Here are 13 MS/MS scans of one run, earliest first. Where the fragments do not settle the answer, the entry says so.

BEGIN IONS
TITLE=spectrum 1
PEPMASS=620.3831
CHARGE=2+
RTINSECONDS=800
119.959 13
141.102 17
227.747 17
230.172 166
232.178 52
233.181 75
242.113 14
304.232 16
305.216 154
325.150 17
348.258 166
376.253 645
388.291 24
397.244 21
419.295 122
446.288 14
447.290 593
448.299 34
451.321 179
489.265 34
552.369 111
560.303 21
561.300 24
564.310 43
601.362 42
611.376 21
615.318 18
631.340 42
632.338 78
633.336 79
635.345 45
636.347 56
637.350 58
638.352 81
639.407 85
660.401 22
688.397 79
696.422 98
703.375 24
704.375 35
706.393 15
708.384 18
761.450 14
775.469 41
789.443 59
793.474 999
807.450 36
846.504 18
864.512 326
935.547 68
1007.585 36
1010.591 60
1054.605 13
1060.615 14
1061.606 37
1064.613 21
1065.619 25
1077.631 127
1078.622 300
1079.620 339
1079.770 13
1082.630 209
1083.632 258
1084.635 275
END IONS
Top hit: (+304.21)-AAPGSTK(+304.21) 99%
Monoisotopic mass: 1238.7480 Da
Precursor mass error: +3.0 ppm
Explained intensity: 56%
Order not fixed by the main ion series: none
What each peak is: 242.113 is int. PGS; 305.216 is whole tag; 348.258 is a1; 376.253 is b1; 397.244 is y5++; 419.295 is a2; 447.290 is b2; 451.321 is y1; 552.369 is y2; 601.362 is b4; 611.376 is precursor-H2O++; 639.407 is y3; 660.401 is a5; 688.397 is b5; 696.422 is y4; 761.450 is a6; 775.469 is y5-H2O; 789.443 is b6; 793.474 is y5; 846.504 is y6-H2O; 864.512 is y6

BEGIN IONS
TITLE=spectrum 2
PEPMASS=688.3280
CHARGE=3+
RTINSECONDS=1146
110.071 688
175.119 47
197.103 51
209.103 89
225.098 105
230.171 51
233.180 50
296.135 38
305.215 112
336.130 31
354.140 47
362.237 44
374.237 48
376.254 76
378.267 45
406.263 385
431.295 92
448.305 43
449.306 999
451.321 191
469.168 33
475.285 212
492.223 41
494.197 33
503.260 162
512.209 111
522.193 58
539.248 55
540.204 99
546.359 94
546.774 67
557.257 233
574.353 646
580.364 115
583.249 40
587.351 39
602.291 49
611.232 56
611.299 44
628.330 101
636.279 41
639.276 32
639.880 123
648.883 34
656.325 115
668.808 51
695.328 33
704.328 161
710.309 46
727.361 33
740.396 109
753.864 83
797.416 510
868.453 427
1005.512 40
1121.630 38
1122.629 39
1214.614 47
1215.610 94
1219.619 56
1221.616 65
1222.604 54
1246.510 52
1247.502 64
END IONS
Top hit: (+304.21)-TC(+47.98)VADESHAGC(+57.02)EK(+304.21) 90%
Monoisotopic mass: 2061.9593 Da
Precursor mass error: +1.4 ppm
Explained intensity: 53%
Order not fixed by the main ion series: none
What each peak is: 110.071 is imm H; 197.103 is int. SH-CO; 209.103 is int. HA; 225.098 is int. SH; 296.135 is int. SHA; 305.215 is whole tag; 336.130 is int. ESH-H2O; 354.140 is int. ESH; 378.267 is a1; 406.263 is b1; 451.321 is y1; 469.168 is int. DESH; 503.260 is y6++; 539.248 is b2-H2O; 546.774 is y7++; 557.257 is b2; 580.364 is y2; 602.291 is y8-H2O++; 611.299 is y8++; 628.330 is a3; 656.325 is b3; 668.808 is y9++; 695.328 is y10-H2O++; 704.328 is y10++; 727.361 is b4; 740.396 is y3; 753.864 is y11++; 797.416 is y4; 868.453 is y5; 1005.512 is y6

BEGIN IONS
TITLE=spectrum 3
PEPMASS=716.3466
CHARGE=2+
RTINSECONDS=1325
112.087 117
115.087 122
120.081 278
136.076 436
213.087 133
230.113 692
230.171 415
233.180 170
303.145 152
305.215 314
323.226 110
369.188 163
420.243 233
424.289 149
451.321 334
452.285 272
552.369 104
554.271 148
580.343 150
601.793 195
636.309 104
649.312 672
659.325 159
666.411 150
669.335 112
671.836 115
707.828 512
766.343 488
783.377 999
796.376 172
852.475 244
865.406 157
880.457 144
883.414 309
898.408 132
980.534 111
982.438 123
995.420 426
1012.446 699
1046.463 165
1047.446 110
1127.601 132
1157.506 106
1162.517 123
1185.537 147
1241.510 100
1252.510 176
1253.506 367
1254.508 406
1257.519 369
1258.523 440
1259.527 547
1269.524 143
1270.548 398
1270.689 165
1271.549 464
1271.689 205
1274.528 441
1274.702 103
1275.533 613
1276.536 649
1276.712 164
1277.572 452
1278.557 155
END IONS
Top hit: (+304.21)-DNDFSYRPN 99%
Monoisotopic mass: 1430.6751 Da
Precursor mass error: +2.5 ppm
Explained intensity: 44%
Termini: one end was not made by the enzyme
Order not fixed by the main ion series: P8-N9
What each peak is: 112.087 is imm R-NH3; 120.081 is imm F; 136.076 is imm Y; 213.087 is y2-NH3; 230.113 is y2; 305.215 is whole tag; 369.188 is y3-NH3; 420.243 is b1; 554.271 is int. FSYR; 601.793 is b7++; 636.309 is y5; 649.312 is b3; 707.828 is precursor-NH3++; 766.343 is y6-NH3; 783.377 is y6; 796.376 is b4; 865.406 is b5-H2O; 883.414 is b5; 898.408 is y7; 995.420 is y8-NH3; 1012.446 is y8; 1046.463 is b6; 1185.537 is b7-NH3

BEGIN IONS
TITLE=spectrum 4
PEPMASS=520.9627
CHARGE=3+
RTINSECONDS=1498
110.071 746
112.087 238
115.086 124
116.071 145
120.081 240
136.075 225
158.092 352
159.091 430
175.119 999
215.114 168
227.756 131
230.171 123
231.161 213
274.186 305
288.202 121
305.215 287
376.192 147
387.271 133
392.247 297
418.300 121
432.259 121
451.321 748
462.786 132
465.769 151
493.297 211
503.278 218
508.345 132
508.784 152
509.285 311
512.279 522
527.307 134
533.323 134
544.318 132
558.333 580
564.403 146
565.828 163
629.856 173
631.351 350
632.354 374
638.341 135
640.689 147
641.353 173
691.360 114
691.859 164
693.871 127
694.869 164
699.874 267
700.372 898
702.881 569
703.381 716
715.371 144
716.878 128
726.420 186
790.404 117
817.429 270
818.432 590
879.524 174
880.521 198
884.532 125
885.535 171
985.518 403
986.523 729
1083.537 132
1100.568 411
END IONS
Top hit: (+304.21)-RNPAWSLQAGR at M+1 99%
Monoisotopic mass: 1558.8653 Da
Explained intensity: 38%
Order not fixed by the main ion series: P3-A4, L7-G10
What each peak is: 112.087 is imm R-NH3; 158.092 is y1-NH3; 159.091 is imm W; 175.119 is y1; 215.114 is y2-NH3; 231.161 is b1++; 305.215 is whole tag; 508.784 is b6++; 509.285 is b6++ isotope; 544.318 is y5; 558.333 is b2-NH3; 631.351 is y6; 632.354 is y6 isotope; 726.420 is b4-NH3; 817.429 is y7; 818.432 is y7 isotope; 985.518 is y9; 986.523 is y9 isotope

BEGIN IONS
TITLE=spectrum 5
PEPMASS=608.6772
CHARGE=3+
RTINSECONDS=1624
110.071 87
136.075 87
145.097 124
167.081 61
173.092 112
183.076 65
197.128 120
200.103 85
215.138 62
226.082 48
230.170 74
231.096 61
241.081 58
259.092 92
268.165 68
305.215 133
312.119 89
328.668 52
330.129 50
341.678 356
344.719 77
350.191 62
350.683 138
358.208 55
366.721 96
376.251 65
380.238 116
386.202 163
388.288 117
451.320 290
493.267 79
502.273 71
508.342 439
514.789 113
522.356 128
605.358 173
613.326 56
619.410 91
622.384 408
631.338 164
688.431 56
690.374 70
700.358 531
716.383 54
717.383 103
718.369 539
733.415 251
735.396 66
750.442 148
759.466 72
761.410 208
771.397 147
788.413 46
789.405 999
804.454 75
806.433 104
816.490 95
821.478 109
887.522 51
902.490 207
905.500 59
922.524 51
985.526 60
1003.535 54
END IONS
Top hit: none found

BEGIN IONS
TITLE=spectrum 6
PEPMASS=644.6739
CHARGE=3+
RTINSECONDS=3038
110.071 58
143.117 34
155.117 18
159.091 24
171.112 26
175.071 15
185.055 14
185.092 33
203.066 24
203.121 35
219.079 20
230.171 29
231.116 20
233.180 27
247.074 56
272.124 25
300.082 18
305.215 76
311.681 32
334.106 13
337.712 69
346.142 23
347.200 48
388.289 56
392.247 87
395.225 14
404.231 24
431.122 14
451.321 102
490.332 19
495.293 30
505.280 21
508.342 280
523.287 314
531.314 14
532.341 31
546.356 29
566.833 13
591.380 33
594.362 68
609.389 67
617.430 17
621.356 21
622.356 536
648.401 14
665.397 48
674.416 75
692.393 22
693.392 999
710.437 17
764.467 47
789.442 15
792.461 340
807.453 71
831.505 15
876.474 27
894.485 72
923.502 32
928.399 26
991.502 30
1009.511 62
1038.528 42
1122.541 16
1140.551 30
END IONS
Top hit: (+304.21)-SMVAVMDSD(-18.01)TTGK(+304.21) 45%; alternatively (+304.21)-SMVAVMDSDT(-18.01)TGK(+304.21) 40%
Same sequence; the site is what is uncertain.
What each peak is (best match): 143.117 is int. VA-CO; 171.112 is int. VA; 175.071 is int. DS-CO; 185.055 is int. SD(-18.01); 203.066 is int. DS; 203.121 is int. MV-CO; 219.079 is int. MD-CO; 231.116 is int. MV; 247.074 is int. MD; 300.082 is int. DSD(-18.01); 305.215 is whole tag; 334.106 is int. MDS; 346.142 is int. VMD; 392.247 is b1; 395.225 is y5-H2O++; 404.231 is y5++; 431.122 is int. MDSD(-18.01); 451.321 is y1; 490.332 is y2-H2O; 495.293 is a2; 505.280 is b2-H2O; 508.342 is y2; 523.287 is b2; 591.380 is y3-H2O; 594.362 is a3; 609.389 is y3; 622.356 is b3; 665.397 is a4; 693.392 is b4; 710.437 is y4; 764.467 is a5; 789.442 is y5-H2O; 792.461 is b5; 807.453 is y5; 876.474 is y6-H2O; 894.485 is y6; 923.502 is b6; 991.502 is y7-H2O; 1009.511 is y7; 1038.528 is b7; 1122.541 is y8-H2O; 1140.551 is y8

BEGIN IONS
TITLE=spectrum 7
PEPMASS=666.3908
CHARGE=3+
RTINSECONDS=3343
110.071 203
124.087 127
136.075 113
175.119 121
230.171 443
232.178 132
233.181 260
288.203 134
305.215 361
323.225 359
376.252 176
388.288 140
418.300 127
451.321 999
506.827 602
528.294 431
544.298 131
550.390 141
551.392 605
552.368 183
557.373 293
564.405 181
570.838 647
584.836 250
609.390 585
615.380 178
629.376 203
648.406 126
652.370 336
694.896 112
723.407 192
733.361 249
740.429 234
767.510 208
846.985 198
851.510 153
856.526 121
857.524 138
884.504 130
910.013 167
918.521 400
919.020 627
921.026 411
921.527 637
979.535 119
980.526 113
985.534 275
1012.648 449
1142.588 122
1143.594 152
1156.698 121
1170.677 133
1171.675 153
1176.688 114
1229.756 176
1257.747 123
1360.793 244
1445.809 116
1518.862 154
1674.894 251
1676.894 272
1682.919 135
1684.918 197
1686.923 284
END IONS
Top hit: (+304.21)-LRPLLDSGTMGTK(+304.21) 90%
Monoisotopic mass: 1996.1636 Da
Precursor mass error: -6.5 ppm
Explained intensity: 33%
Termini: one end was not made by the enzyme
Order not fixed by the main ion series: R2-D6, S7-G8
What each peak is: 305.215 is whole tag; 418.300 is b1; 451.321 is y1; 506.827 is b6++; 552.368 is y2; 557.373 is b2-NH3; 609.390 is y3; 629.376 is b9++; 694.896 is b10++; 723.407 is b11++; 740.429 is y4; 767.510 is b4-NH3; 985.534 is y7; 1012.648 is b6; 1156.698 is b8; 1229.756 is a9; 1257.747 is b9; 1445.809 is b11

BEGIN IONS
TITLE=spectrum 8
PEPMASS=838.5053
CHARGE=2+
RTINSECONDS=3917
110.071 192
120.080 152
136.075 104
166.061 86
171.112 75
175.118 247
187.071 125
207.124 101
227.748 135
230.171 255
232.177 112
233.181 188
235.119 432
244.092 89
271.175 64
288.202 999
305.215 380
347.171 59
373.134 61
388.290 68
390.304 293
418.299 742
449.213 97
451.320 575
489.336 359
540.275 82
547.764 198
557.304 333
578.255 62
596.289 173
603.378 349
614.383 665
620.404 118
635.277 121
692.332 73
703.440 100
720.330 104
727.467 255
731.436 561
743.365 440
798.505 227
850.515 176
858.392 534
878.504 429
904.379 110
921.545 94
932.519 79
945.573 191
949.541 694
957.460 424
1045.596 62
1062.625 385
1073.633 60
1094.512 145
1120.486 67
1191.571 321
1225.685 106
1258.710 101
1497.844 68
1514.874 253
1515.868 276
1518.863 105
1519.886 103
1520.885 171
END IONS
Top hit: (+304.21)-LANQFAIYK(+304.21) 99%
Monoisotopic mass: 1674.9954 Da
Precursor mass error: +0.4 ppm
Explained intensity: 49%
Order not fixed by the main ion series: none
What each peak is: 120.080 is imm F; 136.075 is imm Y; 305.215 is whole tag; 347.171 is int. QFA; 390.304 is a1; 418.299 is b1; 451.320 is y1; 489.336 is b2; 603.378 is b3; 614.383 is y2; 703.440 is a4; 727.467 is y3; 731.436 is b4; 798.505 is y4; 850.515 is a5; 878.504 is b5; 921.545 is a6; 932.519 is b6-NH3; 945.573 is y5; 949.541 is b6; 1045.596 is b7-NH3; 1062.625 is b7; 1073.633 is y6; 1225.685 is b8; 1258.710 is y8

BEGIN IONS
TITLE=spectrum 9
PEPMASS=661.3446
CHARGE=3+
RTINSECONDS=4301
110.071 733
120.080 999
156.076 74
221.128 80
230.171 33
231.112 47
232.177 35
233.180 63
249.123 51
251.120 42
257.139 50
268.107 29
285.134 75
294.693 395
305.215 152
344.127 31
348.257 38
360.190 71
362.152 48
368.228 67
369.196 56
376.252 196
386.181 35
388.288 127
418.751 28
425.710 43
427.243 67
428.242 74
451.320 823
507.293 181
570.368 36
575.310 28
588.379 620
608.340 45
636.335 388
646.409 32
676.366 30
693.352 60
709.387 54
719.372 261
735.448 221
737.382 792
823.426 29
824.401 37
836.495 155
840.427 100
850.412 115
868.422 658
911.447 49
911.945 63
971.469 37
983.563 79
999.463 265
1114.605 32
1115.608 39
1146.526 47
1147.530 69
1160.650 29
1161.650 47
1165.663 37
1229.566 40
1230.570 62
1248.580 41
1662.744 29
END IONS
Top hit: (+304.21)-AMETMMFTFHK(+304.21) 99%
Monoisotopic mass: 1981.0121 Da
Precursor mass error: -0.1 ppm
Explained intensity: 85%
Termini: one end was not made by the enzyme
Order not fixed by the main ion series: none
What each peak is: 110.071 is imm H; 120.080 is imm F; 221.128 is int. FT-CO; 231.112 is int. FT-H2O; 249.123 is int. FT; 257.139 is int. FH-CO; 285.134 is int. FH; 294.693 is y2++; 305.215 is whole tag; 348.257 is a1; 368.228 is y3++; 376.252 is b1; 386.181 is int. TFH; 418.751 is y4++; 451.320 is y1; 507.293 is b2; 570.368 is y2-H2O; 588.379 is y2; 608.340 is a3; 636.335 is b3; 709.387 is a4; 719.372 is b4-H2O; 735.448 is y3; 737.382 is b4; 836.495 is y4; 840.427 is a5; 850.412 is b5-H2O; 868.422 is b5; 971.469 is a6; 983.563 is y5; 999.463 is b6; 1114.605 is y6; 1115.608 is y6 isotope; 1146.526 is b7; 1229.566 is b8-H2O

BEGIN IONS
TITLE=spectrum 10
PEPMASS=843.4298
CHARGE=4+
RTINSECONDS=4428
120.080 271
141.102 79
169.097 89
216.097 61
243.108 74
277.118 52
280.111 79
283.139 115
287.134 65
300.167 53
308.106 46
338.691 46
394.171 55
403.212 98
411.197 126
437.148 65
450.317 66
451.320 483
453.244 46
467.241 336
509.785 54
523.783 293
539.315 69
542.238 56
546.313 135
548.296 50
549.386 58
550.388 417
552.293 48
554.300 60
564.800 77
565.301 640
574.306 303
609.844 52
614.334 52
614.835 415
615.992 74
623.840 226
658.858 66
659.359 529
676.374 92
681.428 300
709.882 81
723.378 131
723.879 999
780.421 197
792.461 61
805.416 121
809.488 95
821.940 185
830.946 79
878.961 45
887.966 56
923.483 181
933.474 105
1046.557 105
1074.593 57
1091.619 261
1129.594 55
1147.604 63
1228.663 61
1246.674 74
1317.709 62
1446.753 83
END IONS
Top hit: (+304.21)-AYHEQFSVSDITTAC(+57.02)FESSNQLVK(+304.21) at M+1 85%
Monoisotopic mass: 3368.6844 Da
Explained intensity: 23%
Order not fixed by the main ion series: A1-Y2, F6-L22
What each peak is: 120.080 is imm F; 338.691 is b3++; 403.212 is b4++; 437.148 is int. C(+57.02)FE; 451.320 is y1; 467.241 is b5++; 539.315 is b2; 542.238 is int. HEQF; 550.388 is y2; 676.374 is b3; 805.416 is b4; 933.474 is b5

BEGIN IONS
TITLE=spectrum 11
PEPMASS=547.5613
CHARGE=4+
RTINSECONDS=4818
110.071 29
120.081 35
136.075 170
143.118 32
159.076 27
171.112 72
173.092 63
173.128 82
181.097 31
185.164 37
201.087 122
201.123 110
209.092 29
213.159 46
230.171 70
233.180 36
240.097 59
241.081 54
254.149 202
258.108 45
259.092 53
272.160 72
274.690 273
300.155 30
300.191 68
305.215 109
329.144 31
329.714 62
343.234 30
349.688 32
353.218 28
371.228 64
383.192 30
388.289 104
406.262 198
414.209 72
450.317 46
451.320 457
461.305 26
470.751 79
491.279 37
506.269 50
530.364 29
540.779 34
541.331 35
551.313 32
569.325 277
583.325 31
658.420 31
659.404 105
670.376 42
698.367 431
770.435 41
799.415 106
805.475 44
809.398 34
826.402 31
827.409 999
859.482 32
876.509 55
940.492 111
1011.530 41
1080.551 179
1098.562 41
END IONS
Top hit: (+304.21)-TYEEIASLVAEQPK(+304.21) at M+1 99%
Monoisotopic mass: 2185.2127 Da
Explained intensity: 84%
Order not fixed by the main ion series: L8-V9, E11-Q12
What each peak is: 136.075 is imm Y; 143.118 is int. VA-CO; 159.076 is int. AS; 171.112 is int. VA; 173.092 is int. AE-CO; 173.128 is int. SL-CO; 185.164 is int. LV-CO; 201.087 is int. AE; 201.123 is int. SL; 213.159 is int. LV; 240.097 is int. EQ-H2O; 241.081 is int. EE-H2O; 254.149 is int. IAS-H2O; 258.108 is int. EQ; 259.092 is int. EE; 272.160 is int. IAS; 274.690 is y2++; 300.155 is int. VAE; 300.191 is int. SLV; 305.215 is whole tag; 329.144 is int. AEQ; 371.228 is int. ASLV; 406.262 is b1; 451.320 is y1; 530.364 is y2-H2O; 541.331 is a2; 551.313 is b2-H2O; 569.325 is b2; 658.420 is y3-H2O; 659.404 is y3-NH3; 670.376 is a3; 698.367 is b3; 799.415 is a4; 805.475 is y4; 809.398 is b4-H2O; 827.409 is b4; 859.482 is y5-NH3; 876.509 is y5; 940.492 is b5; 1011.530 is b6; 1080.551 is b7-H2O; 1098.562 is b7

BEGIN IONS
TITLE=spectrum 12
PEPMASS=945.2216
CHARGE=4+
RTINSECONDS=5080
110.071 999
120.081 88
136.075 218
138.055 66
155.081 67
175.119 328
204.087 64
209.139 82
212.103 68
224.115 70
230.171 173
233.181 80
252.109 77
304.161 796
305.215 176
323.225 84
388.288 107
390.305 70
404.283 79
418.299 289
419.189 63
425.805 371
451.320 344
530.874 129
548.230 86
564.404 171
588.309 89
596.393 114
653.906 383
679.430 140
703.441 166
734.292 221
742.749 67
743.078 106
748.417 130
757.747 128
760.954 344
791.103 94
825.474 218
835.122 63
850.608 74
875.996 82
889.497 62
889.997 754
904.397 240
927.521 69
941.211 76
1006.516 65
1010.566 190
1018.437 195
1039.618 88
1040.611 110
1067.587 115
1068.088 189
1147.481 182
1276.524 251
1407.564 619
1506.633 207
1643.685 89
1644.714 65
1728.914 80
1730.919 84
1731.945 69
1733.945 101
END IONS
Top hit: (+304.21)-LK(+304.21)PLMDVDEEIQNHVMEENGIGEEDER at M+1 98%
Monoisotopic mass: 3775.8530 Da
Explained intensity: 71%
Order not fixed by the main ion series: P3-L4, I11-Q12, G20-I21, G22-E23
What each peak is: 110.071 is imm H; 175.119 is y1; 224.115 is int. NH-CO; 252.109 is int. NH; 304.161 is y2; 305.215 is whole tag; 390.305 is a1; 418.299 is b1; 419.189 is y3; 425.805 is b2++; 530.874 is b4++; 548.230 is y4; 596.393 is b5++; 653.906 is b6++; 703.441 is b7++; 734.292 is y6; 757.747 is b14+++; 760.954 is b8++; 825.474 is b9++; 850.608 is b2; 889.997 is b10++; 904.397 is y8; 1010.566 is b12++; 1018.437 is y9; 1067.587 is b13++; 1068.088 is b13++ isotope; 1147.481 is y10; 1276.524 is y11; 1407.564 is y12; 1506.633 is y13; 1643.685 is y14

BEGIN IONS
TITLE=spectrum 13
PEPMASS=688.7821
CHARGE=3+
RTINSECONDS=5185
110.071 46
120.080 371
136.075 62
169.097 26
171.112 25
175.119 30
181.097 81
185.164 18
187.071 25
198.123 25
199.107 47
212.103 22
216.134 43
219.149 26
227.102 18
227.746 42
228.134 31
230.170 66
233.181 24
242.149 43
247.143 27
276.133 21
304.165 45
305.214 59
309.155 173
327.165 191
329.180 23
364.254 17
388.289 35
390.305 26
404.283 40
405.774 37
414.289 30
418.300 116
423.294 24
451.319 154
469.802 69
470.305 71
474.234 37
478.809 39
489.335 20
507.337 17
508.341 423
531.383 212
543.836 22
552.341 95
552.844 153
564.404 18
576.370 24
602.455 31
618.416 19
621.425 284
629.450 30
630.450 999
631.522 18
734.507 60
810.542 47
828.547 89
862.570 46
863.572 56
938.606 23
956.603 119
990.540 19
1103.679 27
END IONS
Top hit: (+304.21)-LLSGNLALRSLLGK(+304.21) at M+1 98%
Monoisotopic mass: 2062.3123 Da
Explained intensity: 26%
Order not fixed by the main ion series: G4-S10
What each peak is: 305.214 is whole tag; 390.305 is a1; 418.300 is b1; 451.319 is y1; 508.341 is y2; 531.383 is b2; 618.416 is b3; 621.425 is y3; 734.507 is y4

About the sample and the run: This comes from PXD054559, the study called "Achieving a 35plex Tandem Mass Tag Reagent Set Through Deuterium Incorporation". In terms of species, the sample is from Homo sapiens. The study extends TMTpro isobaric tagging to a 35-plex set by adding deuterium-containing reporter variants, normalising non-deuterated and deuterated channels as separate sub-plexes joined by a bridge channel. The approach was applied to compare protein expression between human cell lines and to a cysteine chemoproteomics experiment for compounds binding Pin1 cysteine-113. Sample details: material: cells. Cleavage enzyme: trypsin. Spectra were acquired by HCD fragmentation.